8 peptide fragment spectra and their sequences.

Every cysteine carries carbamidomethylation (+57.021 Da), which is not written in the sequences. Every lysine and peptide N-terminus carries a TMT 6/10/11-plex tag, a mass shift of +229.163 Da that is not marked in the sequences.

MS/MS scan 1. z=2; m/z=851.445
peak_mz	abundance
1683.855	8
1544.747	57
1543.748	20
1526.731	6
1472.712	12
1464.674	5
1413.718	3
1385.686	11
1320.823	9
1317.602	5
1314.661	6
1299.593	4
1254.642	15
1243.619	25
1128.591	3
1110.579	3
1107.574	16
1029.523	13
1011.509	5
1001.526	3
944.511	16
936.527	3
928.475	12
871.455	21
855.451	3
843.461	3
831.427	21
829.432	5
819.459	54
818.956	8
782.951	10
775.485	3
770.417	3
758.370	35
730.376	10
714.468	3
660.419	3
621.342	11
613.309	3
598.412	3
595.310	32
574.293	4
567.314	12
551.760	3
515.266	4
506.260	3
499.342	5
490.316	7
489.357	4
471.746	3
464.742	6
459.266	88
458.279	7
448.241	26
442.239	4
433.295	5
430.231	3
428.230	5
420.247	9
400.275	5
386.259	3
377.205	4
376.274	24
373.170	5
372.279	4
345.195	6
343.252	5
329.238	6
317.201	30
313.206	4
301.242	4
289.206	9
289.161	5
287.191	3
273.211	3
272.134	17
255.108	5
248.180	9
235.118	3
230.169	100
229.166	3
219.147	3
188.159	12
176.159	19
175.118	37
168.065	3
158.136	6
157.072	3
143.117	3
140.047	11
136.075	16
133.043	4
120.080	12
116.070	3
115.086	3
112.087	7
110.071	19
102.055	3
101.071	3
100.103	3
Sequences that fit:
1. SMFYLGTVDAVNR 99%
Molecular formula: C73[13C]4H121N18[15N]O22S; Backbone bonds with an ion: 12 of 12; Precursor neutral mass: 1700.875 Da
Peak labels: imm. R-NH3 at 112.087, imm. F at 120.080, imm. Y at 136.075, y(1) at 175.118, tag ion at 230.169, y(2)-NH3 at 272.134, y(2) at 289.161, a(1) at 289.206, b(1) at 317.201, internal-GTVD at 373.170, a(2) at 420.247, b(2)-H2O at 430.231, y(4)-NH3 at 442.239, b(2) at 448.241, y(4) at 459.266, a(3) at 567.314, y(5) at 574.293, b(3) at 595.310, a(4) at 730.376, b(4) at 758.370, y(8) at 831.427, a(5) at 843.461, b(5) at 871.455, b(6) at 928.475, y(9) at 944.511, a(7) at 1001.526, b(7)-H2O at 1011.509, b(7) at 1029.523, y(10) at 1107.574, b(8)-H2O at 1110.579, b(8) at 1128.591, b(9) at 1243.619, y(11) at 1254.642, b(10) at 1314.661, y(12) at 1385.686, b(11) at 1413.718

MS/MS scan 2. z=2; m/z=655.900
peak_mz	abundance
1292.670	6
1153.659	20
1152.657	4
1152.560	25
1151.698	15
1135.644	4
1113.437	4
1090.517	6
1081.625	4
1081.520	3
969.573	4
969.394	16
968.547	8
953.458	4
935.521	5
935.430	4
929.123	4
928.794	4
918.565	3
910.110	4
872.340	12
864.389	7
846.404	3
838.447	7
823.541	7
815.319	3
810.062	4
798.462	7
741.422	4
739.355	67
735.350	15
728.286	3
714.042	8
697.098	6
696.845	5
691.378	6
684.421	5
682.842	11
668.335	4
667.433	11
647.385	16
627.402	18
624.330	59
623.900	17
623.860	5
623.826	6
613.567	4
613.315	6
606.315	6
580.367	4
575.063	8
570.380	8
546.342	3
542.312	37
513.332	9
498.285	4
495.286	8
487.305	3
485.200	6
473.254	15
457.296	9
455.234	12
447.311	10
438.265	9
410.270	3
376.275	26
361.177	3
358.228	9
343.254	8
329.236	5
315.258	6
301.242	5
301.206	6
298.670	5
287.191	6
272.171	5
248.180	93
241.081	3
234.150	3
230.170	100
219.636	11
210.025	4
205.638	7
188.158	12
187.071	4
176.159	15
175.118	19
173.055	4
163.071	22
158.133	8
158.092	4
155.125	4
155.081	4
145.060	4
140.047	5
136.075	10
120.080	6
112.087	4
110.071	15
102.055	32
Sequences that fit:
1. LNLNNHK 90%
Molecular formula: C52[13C]8H101N15[15N]2O15; Backbone bonds with an ion: 6 of 6; Precursor neutral mass: 1309.785 Da
Peak labels: imm. H at 110.071, tag ion at 230.170, a(1) at 315.258, b(1) at 343.254, y(1) at 376.275, b(2) at 457.296, y(2) at 513.332, b(3) at 570.380, precursor-NH3^2 at 647.385, b(4) at 684.421, y(4) at 741.422, b(5) at 798.462, b(6) at 935.521, y(6) at 968.547

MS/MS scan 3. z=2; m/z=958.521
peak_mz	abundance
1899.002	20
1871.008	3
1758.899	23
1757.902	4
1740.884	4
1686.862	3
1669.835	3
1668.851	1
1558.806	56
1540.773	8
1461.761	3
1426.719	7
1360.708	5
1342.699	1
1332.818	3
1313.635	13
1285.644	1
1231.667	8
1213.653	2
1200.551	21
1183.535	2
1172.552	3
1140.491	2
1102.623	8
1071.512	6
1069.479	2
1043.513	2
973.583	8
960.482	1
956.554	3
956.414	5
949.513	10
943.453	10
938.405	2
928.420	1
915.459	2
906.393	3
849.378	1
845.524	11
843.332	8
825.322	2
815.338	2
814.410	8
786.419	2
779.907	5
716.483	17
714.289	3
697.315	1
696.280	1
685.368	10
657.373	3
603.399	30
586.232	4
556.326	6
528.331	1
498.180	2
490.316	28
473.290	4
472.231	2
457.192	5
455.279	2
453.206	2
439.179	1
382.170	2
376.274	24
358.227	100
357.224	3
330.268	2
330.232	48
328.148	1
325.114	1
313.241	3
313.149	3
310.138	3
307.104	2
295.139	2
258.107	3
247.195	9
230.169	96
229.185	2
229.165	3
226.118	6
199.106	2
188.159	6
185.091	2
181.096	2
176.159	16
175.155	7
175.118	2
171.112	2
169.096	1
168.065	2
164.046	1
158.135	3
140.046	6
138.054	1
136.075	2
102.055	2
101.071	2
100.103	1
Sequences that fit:
1. QPTEEEQEILNK 99%
Molecular formula: C77[13C]8H140N18[15N]2O29; Backbone bonds with an ion: 11 of 11; Precursor neutral mass: 1915.027 Da
Peak labels: imm. Q at 101.071, imm. E at 102.055, internal-PT-CO at 171.112, internal-PT-H2O at 181.096, internal-PT at 199.106, tag ion at 230.169, internal-EQ at 258.107, internal-PTE-H2O at 310.138, internal-PTE at 328.148, a(1) at 330.232, b(1) at 358.227, y(1) at 376.274, b(2) at 455.279, internal-PTEE at 457.192, y(2)-NH3 at 473.290, y(2) at 490.316, a(3) at 528.331, b(3) at 556.326, internal-PTEEE at 586.232, y(3) at 603.399, a(4) at 657.373, b(4) at 685.368, internal-PTEEEQ at 714.289, y(4) at 716.483, y(11)^2 at 779.907, a(5) at 786.419, b(5) at 814.410, y(5) at 845.524, a(6) at 915.459, b(6) at 943.453, precursor-H2O^2 at 949.513, y(6)-NH3 at 956.554, y(6) at 973.583, a(7) at 1043.513, b(7) at 1071.512, y(7) at 1102.623, a(8) at 1172.552, b(8)-NH3 at 1183.535, b(8) at 1200.551, y(8)-H2O at 1213.653, y(8) at 1231.667, a(9) at 1285.644, b(9) at 1313.635, y(9)-H2O at 1342.699, y(9) at 1360.708, b(10) at 1426.719, y(10) at 1461.761, b(11) at 1540.773, y(11) at 1558.806

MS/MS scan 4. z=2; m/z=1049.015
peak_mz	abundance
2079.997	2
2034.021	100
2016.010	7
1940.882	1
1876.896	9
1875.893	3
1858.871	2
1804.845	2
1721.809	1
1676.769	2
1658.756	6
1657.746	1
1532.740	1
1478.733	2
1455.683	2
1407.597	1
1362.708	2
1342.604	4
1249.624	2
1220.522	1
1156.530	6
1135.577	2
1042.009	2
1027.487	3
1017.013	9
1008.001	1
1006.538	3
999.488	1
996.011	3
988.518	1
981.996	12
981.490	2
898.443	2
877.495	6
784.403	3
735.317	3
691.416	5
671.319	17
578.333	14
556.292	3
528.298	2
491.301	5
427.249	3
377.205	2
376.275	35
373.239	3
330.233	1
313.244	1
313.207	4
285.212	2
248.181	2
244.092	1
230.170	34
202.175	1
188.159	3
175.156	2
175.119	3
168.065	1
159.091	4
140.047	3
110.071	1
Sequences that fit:
1. M[Oxidation]NEDINEEWISDK 99%
Molecular formula: C84[13C]8H143N19[15N]2O32S; Backbone bonds with an ion: 10 of 12; Precursor neutral mass: 2096.015 Da
Peak labels: imm. W at 159.091, tag ion at 230.170, y(1) at 376.275, b(1) at 377.205, b(2)-CH4SO at 427.249, y(2) at 491.301, b(3)-CH4SO at 556.292, y(3) at 578.333, b(4)-CH4SO at 671.319, y(4) at 691.416, b(4) at 735.317, b(5)-CH4SO at 784.403, y(5) at 877.495, b(6)-CH4SO at 898.443, y(6) at 1006.538, precursor-CH4SO^2 at 1017.013, b(7)-CH4SO at 1027.487, y(7) at 1135.577, b(8)-CH4SO at 1156.530, b(8) at 1220.522, y(8) at 1249.624, b(9)-CH4SO at 1342.604, y(9) at 1362.708, b(10)-CH4SO at 1455.683, b(12)-CH4SO at 1657.746

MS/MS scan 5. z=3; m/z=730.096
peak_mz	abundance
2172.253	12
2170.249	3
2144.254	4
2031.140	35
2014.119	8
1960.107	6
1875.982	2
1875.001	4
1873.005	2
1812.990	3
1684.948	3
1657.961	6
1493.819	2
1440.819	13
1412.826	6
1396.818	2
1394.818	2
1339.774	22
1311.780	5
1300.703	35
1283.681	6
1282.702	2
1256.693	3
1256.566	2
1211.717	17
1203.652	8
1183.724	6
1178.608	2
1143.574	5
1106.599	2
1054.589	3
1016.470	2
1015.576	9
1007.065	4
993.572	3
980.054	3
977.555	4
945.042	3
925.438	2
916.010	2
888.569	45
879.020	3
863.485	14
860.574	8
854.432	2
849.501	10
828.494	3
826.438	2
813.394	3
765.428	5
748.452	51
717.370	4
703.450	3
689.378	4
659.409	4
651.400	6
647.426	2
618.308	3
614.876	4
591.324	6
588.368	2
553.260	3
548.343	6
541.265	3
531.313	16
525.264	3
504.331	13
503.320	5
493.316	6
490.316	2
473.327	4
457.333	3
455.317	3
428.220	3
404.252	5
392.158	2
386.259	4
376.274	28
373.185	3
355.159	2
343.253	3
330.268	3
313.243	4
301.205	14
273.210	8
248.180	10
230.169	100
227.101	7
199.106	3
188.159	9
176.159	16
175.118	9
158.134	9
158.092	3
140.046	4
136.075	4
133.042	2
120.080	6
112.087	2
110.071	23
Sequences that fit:
1. AMVKPPEQTPFQK 99%
Molecular formula: C92[13C]12H169N20[15N]3O25S; Backbone bonds with an ion: 12 of 12; Precursor neutral mass: 2187.266 Da
Peak labels: imm. F at 120.080, internal-TP at 199.106, internal-PE at 227.101, tag ion at 230.169, a(1) at 273.210, b(1) at 301.205, internal-PEQ at 355.159, internal-PFQ at 373.185, y(1) at 376.274, a(2) at 404.252, internal-KP at 455.317, internal-VK at 457.333, b(5)^2 at 493.316, a(3) at 503.320, y(2) at 504.331, b(3) at 531.313, internal-PPEQT at 553.260, internal-MVK at 588.368, y(3) at 651.400, y(4) at 748.452, y(5) at 849.501, a(4) at 860.574, y(11)^2 at 879.020, b(4) at 888.569, y(6) at 977.555, y(7) at 1106.599, a(7) at 1183.724, y(8) at 1203.652, b(7) at 1211.717, y(9)-H2O at 1282.702, y(9)-NH3 at 1283.681, y(9) at 1300.703, a(8) at 1311.780, b(8) at 1339.774, a(9) at 1412.826, b(9) at 1440.819, y(10) at 1657.961, b(11) at 1684.948, b(12) at 1812.990

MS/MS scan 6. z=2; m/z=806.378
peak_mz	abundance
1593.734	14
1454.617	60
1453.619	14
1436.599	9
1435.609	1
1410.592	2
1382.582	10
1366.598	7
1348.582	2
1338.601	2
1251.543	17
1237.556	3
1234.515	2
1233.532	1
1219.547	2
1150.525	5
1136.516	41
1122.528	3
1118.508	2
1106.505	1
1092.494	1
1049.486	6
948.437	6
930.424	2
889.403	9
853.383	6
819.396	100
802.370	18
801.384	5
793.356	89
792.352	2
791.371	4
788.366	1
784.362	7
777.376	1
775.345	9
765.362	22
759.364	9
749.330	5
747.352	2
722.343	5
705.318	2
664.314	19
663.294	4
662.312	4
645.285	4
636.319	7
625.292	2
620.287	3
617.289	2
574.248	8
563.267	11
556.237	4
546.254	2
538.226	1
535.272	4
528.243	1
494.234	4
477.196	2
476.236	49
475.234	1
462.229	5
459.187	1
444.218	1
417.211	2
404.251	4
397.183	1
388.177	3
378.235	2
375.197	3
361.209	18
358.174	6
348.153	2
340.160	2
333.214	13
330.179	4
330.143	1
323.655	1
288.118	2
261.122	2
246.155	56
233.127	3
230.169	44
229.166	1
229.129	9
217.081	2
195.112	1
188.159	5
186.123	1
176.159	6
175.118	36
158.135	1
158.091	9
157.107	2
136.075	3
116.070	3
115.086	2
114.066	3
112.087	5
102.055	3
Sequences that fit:
1. MDSTEPPYSEAR 99%
Molecular formula: C65[13C]4H107N16[15N]O25S; Backbone bonds with an ion: 11 of 11; Precursor neutral mass: 1610.741 Da
Peak labels: imm. E at 102.055, imm. R-NH3 at 112.087, imm. Y at 136.075, y(1)-H2O at 157.107, y(1)-NH3 at 158.091, y(1) at 175.118, internal-PP at 195.112, internal-SE at 217.081, y(2)-NH3 at 229.129, tag ion at 230.169, internal-PY-CO at 233.127, y(2) at 246.155, internal-PY at 261.122, internal-SEA at 288.118, internal-PYS-H2O at 330.143, a(1) at 333.214, internal-PYS at 348.153, y(3)-NH3 at 358.174, b(1) at 361.209, y(3) at 375.197, y(4)-H2O at 444.218, y(4) at 462.229, b(2) at 476.236, internal-PYSE at 477.196, a(3) at 535.272, b(3) at 563.267, internal-PPYSE at 574.248, y(5) at 625.292, a(4) at 636.319, internal-PPYSEA at 645.285, b(4) at 664.314, y(6)-NH3 at 705.318, y(6) at 722.343, a(5) at 765.362, b(5)-H2O at 775.345, b(5) at 793.356, y(7)-H2O at 801.384, y(7)-NH3 at 802.370, y(7) at 819.396, y(8)-H2O at 930.424, y(8) at 948.437, y(9) at 1049.486, y(10)-H2O at 1118.508, a(8) at 1122.528, y(10) at 1136.516, b(8) at 1150.525, b(9)-H2O at 1219.547, y(11)-H2O at 1233.532, y(11)-NH3 at 1234.515, b(9) at 1237.556, y(11) at 1251.543, a(10) at 1338.601, b(10)-H2O at 1348.582, b(10) at 1366.598

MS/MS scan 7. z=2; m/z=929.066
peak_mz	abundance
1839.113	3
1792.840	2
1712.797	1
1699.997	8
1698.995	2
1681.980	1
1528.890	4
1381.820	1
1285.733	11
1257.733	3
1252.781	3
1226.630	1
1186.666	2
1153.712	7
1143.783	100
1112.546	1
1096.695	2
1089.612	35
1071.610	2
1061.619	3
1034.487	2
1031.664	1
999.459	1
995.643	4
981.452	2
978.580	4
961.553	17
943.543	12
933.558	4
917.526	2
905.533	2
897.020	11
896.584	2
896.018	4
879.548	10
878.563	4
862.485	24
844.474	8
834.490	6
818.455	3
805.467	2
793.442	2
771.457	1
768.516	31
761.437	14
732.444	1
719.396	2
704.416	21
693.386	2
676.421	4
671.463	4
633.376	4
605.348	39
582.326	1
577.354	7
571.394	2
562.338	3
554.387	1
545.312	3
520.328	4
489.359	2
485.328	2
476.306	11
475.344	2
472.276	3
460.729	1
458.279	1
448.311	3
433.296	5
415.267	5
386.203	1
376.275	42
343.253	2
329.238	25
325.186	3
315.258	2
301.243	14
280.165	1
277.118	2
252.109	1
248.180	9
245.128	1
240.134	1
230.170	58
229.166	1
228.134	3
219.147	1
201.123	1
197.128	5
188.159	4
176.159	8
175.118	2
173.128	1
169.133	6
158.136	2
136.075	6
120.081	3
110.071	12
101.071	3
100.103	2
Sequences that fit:
1. VFEVGTVQPVPVK 99%
Molecular formula: C82[13C]8H147N17[15N]2O22; Backbone bonds with an ion: 12 of 12; Precursor neutral mass: 1856.117 Da
Peak labels: imm. Q at 101.071, imm. F at 120.081, internal-PV-CO at 169.133, internal-TV-CO at 173.128, internal-PV at 197.128, internal-TV at 201.123, internal-VQ at 228.134, tag ion at 230.170, internal-FE at 277.118, a(1) at 301.243, internal-VQP at 325.186, b(1) at 329.238, y(1) at 376.275, internal-GTVQ at 386.203, a(2) at 448.311, y(2) at 475.344, b(2) at 476.306, y(3)-H2O at 554.387, y(9)^2 at 577.354, b(3) at 605.348, y(4) at 671.463, a(4) at 676.421, b(4) at 704.416, b(5) at 761.437, y(5) at 768.516, a(6) at 834.490, b(6)-H2O at 844.474, b(6) at 862.485, y(6)-NH3 at 879.548, a(7) at 933.558, b(7)-H2O at 943.543, b(7) at 961.553, y(7) at 995.643, a(8) at 1061.619, b(8)-H2O at 1071.610, b(8) at 1089.612, y(8) at 1096.695, y(9) at 1153.712, b(9) at 1186.666, y(10) at 1252.781, a(10) at 1257.733, b(10) at 1285.733, y(11) at 1381.820, y(12) at 1528.890

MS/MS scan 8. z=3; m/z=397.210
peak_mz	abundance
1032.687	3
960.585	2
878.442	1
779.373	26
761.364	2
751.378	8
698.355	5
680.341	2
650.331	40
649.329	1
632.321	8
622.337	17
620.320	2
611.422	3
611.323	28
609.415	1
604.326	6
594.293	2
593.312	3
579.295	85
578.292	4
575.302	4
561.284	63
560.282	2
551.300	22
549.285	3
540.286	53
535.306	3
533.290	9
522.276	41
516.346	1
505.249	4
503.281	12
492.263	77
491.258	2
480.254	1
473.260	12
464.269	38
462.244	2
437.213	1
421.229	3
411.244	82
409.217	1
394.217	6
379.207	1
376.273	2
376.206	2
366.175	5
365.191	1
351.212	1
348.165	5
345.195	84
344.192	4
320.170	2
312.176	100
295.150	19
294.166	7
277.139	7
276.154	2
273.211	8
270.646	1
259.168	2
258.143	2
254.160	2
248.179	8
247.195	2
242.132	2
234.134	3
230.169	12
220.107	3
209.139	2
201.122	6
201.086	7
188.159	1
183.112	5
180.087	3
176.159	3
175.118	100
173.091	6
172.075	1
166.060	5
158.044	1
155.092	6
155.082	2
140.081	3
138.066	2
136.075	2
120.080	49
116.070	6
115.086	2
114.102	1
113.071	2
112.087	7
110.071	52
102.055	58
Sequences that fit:
1. DFSAEVHR 99%
Molecular formula: C49[13C]4H81N14[15N]O16; Backbone bonds with an ion: 7 of 7; Precursor neutral mass: 1188.608 Da
Peak labels: imm. E at 102.055, imm. H at 110.071, imm. R-NH3 at 112.087, imm. F at 120.080, internal-AE-CO at 173.091, y(1) at 175.118, internal-AE at 201.086, tag ion at 230.169, y(4)^2 at 270.646, y(2)-H2O at 294.166, y(2)-NH3 at 295.150, y(2) at 312.176, b(1) at 345.195, internal-EVH-H2O at 348.165, internal-EVH at 366.175, y(3)-NH3 at 394.217, y(3) at 411.244, internal-AEVH at 437.213, a(2) at 464.269, b(2) at 492.263, y(4)-H2O at 522.276, y(4) at 540.286, a(3) at 551.300, b(3)-H2O at 561.284, b(3) at 579.295, y(5)-H2O at 593.312, y(5)-NH3 at 594.293, y(5) at 611.323, a(4) at 622.337, b(4)-H2O at 632.321, b(4) at 650.331, y(6)-H2O at 680.341, y(6) at 698.355, a(5) at 751.378, b(5)-H2O at 761.364, b(5) at 779.373, b(6) at 878.442

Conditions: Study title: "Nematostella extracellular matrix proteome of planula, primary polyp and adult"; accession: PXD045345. The biological material was derived from Nematostella vectensis. Digestion was done with trypsin. Instrument used: Q Exactive.